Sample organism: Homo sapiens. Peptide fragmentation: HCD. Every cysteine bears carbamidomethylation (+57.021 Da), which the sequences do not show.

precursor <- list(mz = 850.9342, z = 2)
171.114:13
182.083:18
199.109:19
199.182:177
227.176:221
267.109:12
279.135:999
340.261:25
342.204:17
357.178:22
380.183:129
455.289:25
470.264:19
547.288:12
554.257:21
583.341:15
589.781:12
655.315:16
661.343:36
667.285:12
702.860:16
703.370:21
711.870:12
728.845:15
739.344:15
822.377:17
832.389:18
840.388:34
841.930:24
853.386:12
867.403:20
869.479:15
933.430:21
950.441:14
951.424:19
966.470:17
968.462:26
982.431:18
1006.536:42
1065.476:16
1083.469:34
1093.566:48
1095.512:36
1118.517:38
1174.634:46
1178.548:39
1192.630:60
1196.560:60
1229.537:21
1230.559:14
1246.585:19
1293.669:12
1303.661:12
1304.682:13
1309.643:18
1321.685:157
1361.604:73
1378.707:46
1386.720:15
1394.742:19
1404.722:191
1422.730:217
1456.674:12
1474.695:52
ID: ILLDQGQTHSVETPY (secure, 99%)
Formula: C75H117N19O26; Theoretical neutral mass: 1699.8417 Da; Cleavages seen: 12 of 14; Residues whose order the peaks leave open: G6-Q7
Fragment annotation:
- internal-TP-28, 171.114
- y1, 182.083
- internal-TP, 199.109
- a2, 199.182
- b2, 227.176
- y2, 279.135
- b3, 340.261
- internal-LLD, 342.204
- internal-LDQ, 357.178
- y3, 380.183
- b4, 455.289
- internal-LLDQ, 470.264
- b10^2+, 547.288
- b5, 583.341
- b12^2+, 661.343
- b13-18^2+, 702.860
- b13^2+, 711.870
- y13-18^2+, 728.845
- y7, 832.389
- precursor-18^2+, 841.930
- b8, 869.479
- y8, 933.430
- b9, 1006.536
- b10, 1093.566
- y10, 1118.517
- b11-18, 1174.634
- b11, 1192.630
- y11-17, 1229.537
- y11, 1246.585
- b12-18, 1303.661
- b12, 1321.685
- y12, 1361.604
- a13, 1394.742
- b13-18, 1404.722
- b13, 1422.730
- y13-18, 1456.674
- y13, 1474.695